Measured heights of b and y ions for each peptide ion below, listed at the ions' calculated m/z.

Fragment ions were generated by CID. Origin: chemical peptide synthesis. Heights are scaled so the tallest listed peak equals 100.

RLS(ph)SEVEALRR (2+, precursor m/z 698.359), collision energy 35
* [270.1924,34] b(2)
* [322.6956,9] y(5)(2+)
* [327.1364,5] b(5)(2+)
* [331.2201,17] y(2)
* [372.2298,6] y(6)(2+)
* [376.6706,2] b(6)(2+)
* [437.1908,14] b(3)
* [441.1919,18] b(7)(2+)
* [444.3041,19] y(3)
* [476.7104,5] b(8)(2+)
* [480.2671,18] y(8)(2+)
* [515.3412,97] y(4)
* [524.2228,22] b(4)
* [533.2524,20] b(9)(2+)
* [563.7662,100] y(9)(2+)
* [611.3030,30] b(10)(2+)
* [620.3083,94] y(10)(2+)
* [644.3839,74] y(5)
* [653.2654,68] b(5)
* [743.4523,67] y(6)
* [752.3339,18] b(6)
* [872.4948,11] y(7)
* [881.3765,81] b(7)
* [952.4136,20] b(8)
* [959.5269,31] y(8)
* [1065.4976,13] b(9)
* [1126.5253,35] y(9)
* [1221.5988,72] b(10)
* [1239.6093,21] y(10)

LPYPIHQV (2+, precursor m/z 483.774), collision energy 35
* [211.1441,16] b(2)
* [246.1448,4] y(2)
* [297.1739,4] y(5)(2+)
* [374.2074,19] b(3)
* [378.7056,51] y(6)(2+)
* [383.2037,7] y(3)
* [425.2345,26] b(7)(2+)
* [427.2320,100] y(7)(2+)
* [496.2878,3] y(4)
* [584.3442,3] b(5)
* [593.3406,62] y(5)
* [721.4032,15] b(6)
* [756.4039,35] y(6)
* [853.4567,6] y(7)

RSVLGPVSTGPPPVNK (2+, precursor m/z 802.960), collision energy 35
* [244.1404,7] b(2)
* [261.1557,7] y(2)
* [343.2088,7] b(3)
* [398.7374,6] b(8)(2+)
* [405.2294,19] y(8)(2+)
* [448.7455,7] y(9)(2+)
* [456.2929,37] b(4)
* [457.2769,17] y(4)
* [498.2797,9] y(10)(2+)
* [513.3143,15] b(5)
* [526.2984,4] b(11)(2+)
* [546.8060,6] y(11)(2+)
* [554.3297,28] y(5)
* [574.8248,26] b(12)(2+)
* [610.3671,9] b(6)
* [623.3511,9] b(13)(2+)
* [631.8588,61] y(13)(2+)
* [651.3824,61] y(6)
* [672.8853,35] b(14)(2+)
* [681.3930,17] y(14)(2+)
* [708.4039,26] y(7)
* [709.4355,72] b(7)
* [729.9068,33] b(15)(2+)
* [796.4676,19] b(8)
* [809.4516,4] y(8)
* [896.4836,35] y(9)
* [897.5153,46] b(9)
* [954.5367,100] b(10)
* [995.5520,4] y(10)
* [1051.5895,59] b(11)
* [1092.6047,11] y(11)
* [1148.6422,9] b(12)
* [1149.6262,26] y(12)
* [1262.7103,9] y(13)
* [1344.7634,50] b(14)
* [1361.7787,9] y(14)
* [1448.8108,7] y(15)
* [1458.8064,19] b(15)

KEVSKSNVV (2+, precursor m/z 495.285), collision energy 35
* [217.1547,6] y(2)
* [258.1448,8] b(2)
* [357.2133,19] b(3)
* [387.2112,14] b(7)(2+)
* [418.2296,14] y(4)
* [431.2375,8] y(8)(2+)
* [436.7455,100] b(8)(2+)
* [444.2453,17] b(4)
* [546.3246,6] y(5)
* [572.3402,11] b(5)
* [633.3566,17] y(6)
* [732.4250,42] y(7)
* [773.4152,6] b(7)
* [861.4677,42] y(8)
* [872.4836,6] b(8)

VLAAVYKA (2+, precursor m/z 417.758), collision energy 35
* [213.1598,44] b(2)
* [218.1499,2] y(2)
* [284.1969,13] b(3)
* [311.6816,3] y(6)(2+)
* [355.2340,12] b(4)
* [368.2236,2] y(7)(2+)
* [373.2340,95] b(7)(2+)
* [381.2133,15] y(3)
* [454.3024,13] b(5)
* [480.2816,14] y(4)
* [551.3188,17] y(5)
* [617.3657,11] b(6)
* [622.3559,100] y(6)
* [735.4399,3] y(7)
* [745.4607,12] b(7)

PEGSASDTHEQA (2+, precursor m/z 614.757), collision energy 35
* [218.1135,1] y(2)
* [227.1026,11] b(2)
* [284.1241,7] b(3)
* [347.1561,2] y(3)
* [371.1561,5] b(4)
* [394.1645,1] y(7)(2+)
* [441.6830,4] b(9)(2+)
* [442.1932,4] b(5)
* [473.1991,1] y(9)(2+)
* [484.2150,12] y(4)
* [501.7098,7] y(10)(2+)
* [506.2043,19] b(10)(2+)
* [566.2311,14] y(11)(2+)
* [570.2336,100] b(11)(2+)
* [585.2627,41] y(5)
* [644.2522,30] b(7)
* [700.2897,8] y(6)
* [745.2999,3] b(8)
* [787.3217,19] y(7)
* [858.3588,15] y(8)
* [882.3588,15] b(9)
* [945.3908,10] y(9)
* [1002.4123,38] y(10)
* [1011.4014,18] b(10)
* [1131.4548,9] y(11)

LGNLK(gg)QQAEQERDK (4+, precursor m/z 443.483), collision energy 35
* [147.1128,3] y(1)
* [171.1128,4] b(2)
* [225.7855,1] y(5)(3+)
* [285.1557,11] b(3)
* [292.4788,2] y(7)(3+)
* [320.6925,11] b(5)(2+)
* [335.1649,2] y(8)(3+)
* [338.1747,8] y(5)(2+)
* [377.8511,8] y(9)(3+)
* [384.7218,10] b(6)(2+)
* [398.2398,14] b(4)
* [402.6960,13] y(6)(2+)
* [418.2408,5] y(3)
* [438.2145,22] y(7)(2+)
* [458.5638,25] y(10)(3+)
* [484.2696,4] b(8)(2+)
* [496.2585,15] y(11)(3+)
* [502.2438,52] y(8)(2+)
* [503.9305,4] b(12)(3+)
* [534.2728,40] y(12)(3+)
* [542.2728,10] b(13)(3+)
* [547.2834,7] y(4)
* [548.7909,11] b(9)(2+)
* [553.2799,100] y(13)(3+)
* [566.2731,53] y(9)(2+)
* [612.8202,2] b(10)(2+)
* [640.3777,7] b(5)
* [675.3420,2] y(5)
* [687.3420,3] y(10)(2+)
* [768.4363,2] b(6)

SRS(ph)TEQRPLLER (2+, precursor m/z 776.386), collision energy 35
* [244.1404,19] b(2)
* [304.1616,18] y(2)
* [417.2456,13] y(3)
* [456.2747,7] y(7)(2+)
* [463.1980,3] b(7)(2+)
* [512.1865,6] b(4)
* [520.7960,3] y(8)(2+)
* [530.3297,8] y(4)
* [568.2664,2] b(9)(2+)
* [571.3198,14] y(9)(2+)
* [624.8085,3] b(10)(2+)
* [627.3824,69] y(5)
* [641.2291,63] b(5)
* [654.8190,4] y(10)(2+)
* [689.3298,13] b(11)(2+)
* [732.8696,33] y(11)(2+)
* [783.4835,5] y(6)
* [911.5421,100] y(7)
* [925.3887,22] b(7)
* [1022.4415,6] b(8)
* [1040.5847,14] y(8)
* [1135.5255,5] b(9)
* [1141.6324,6] y(9)
* [1248.6096,3] b(10)
* [1308.6307,7] y(10)
* [1377.6522,54] b(11)

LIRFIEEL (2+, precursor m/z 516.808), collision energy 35
* [227.1754,5] b(2)
* [261.1445,10] y(2)
* [383.2765,12] b(3)
* [386.7394,5] b(6)(2+)
* [390.1871,11] y(3)
* [451.2607,100] b(7)(2+)
* [460.2660,2] y(7)(2+)
* [503.2711,1] y(4)
* [530.3449,2] b(4)
* [643.4290,32] b(5)
* [650.3396,7] y(5)
* [772.4716,44] b(6)
* [806.4407,17] y(6)
* [901.5142,41] b(7)
* [919.5247,1] y(7)

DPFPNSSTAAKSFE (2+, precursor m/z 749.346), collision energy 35
* [295.1288,4] y(2)
* [360.1554,21] b(3)
* [377.1925,1] y(7)(2+)
* [382.1609,3] y(3)
* [457.2082,1] b(4)
* [510.2558,14] y(4)
* [558.7697,2] b(11)(2+)
* [569.7724,49] y(11)(2+)
* [571.2511,4] b(5)
* [581.2930,10] y(5)
* [602.2856,8] b(12)(2+)
* [643.3066,100] y(12)(2+)
* [652.3301,11] y(6)
* [658.2831,7] b(6)
* [675.8199,27] b(13)(2+)
* [691.8329,11] y(13)(2+)
* [753.3777,2] y(7)
* [840.4098,9] y(8)
* [846.3629,4] b(8)
* [917.4000,7] b(9)
* [927.4418,8] y(9)
* [988.4371,19] b(10)
* [1041.4847,7] y(10)
* [1116.5320,11] b(11)
* [1138.5375,89] y(11)
* [1203.5641,5] b(12)
* [1285.6060,5] y(12)
* [1350.6324,2] b(13)

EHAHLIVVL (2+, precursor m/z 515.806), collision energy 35
* [231.1703,14] y(2)
* [330.2387,4] y(3)
* [400.7243,26] b(7)(2+)
* [443.3228,1] y(4)
* [450.2585,100] b(8)(2+)
* [451.2845,31] y(8)(2+)
* [588.2889,2] b(5)
* [701.3729,11] b(6)
* [800.4413,31] b(7)
* [899.5098,9] b(8)

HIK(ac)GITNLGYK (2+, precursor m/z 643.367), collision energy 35
* [251.1503,23] b(2)
* [310.1761,5] y(2)
* [367.1976,7] y(3)
* [403.7296,3] b(7)(2+)
* [421.2558,5] b(3)
* [460.2716,3] b(8)(2+)
* [478.2773,3] b(4)
* [480.2816,4] y(4)
* [488.7823,4] b(9)(2+)
* [518.2953,3] y(9)(2+)
* [574.8373,21] y(10)(2+)
* [591.3613,7] b(5)
* [594.3246,4] y(5)
* [692.4090,3] b(6)
* [695.3723,13] y(6)
* [806.4519,6] b(7)
* [808.4564,4] y(7)
* [865.4778,45] y(8)
* [919.5359,7] b(8)
* [976.5574,14] b(9)
* [1035.5834,100] y(9)
* [1139.6207,11] b(10)
* [1148.6674,11] y(10)